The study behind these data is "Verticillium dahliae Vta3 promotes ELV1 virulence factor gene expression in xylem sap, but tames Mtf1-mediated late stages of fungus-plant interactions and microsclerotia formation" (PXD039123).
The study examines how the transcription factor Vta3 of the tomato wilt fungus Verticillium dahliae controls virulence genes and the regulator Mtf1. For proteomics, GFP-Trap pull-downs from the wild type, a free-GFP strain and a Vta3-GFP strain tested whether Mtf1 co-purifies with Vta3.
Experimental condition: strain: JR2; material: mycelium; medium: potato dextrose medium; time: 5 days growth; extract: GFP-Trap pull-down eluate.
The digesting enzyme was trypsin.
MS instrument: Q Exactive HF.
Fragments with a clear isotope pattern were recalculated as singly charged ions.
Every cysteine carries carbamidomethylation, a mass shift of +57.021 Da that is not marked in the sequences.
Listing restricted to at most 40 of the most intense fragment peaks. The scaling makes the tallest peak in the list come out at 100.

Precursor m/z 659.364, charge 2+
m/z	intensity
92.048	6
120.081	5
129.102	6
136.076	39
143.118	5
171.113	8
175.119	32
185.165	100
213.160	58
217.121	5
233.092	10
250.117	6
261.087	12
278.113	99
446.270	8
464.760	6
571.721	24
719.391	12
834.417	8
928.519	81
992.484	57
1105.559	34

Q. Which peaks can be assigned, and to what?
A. 175.119 y1 +R; 446.270 y4 +ATV; 719.391 y6 +CL; 834.417 y7 +D; 992.484 y9 +GT; 1105.559 y10 +L; 213.160 b2 +LV; 185.165 a2; 143.118 internal-LG-CO; 171.113 internal-LG

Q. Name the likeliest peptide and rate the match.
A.
* LVLGTDCLATVR | high, 99%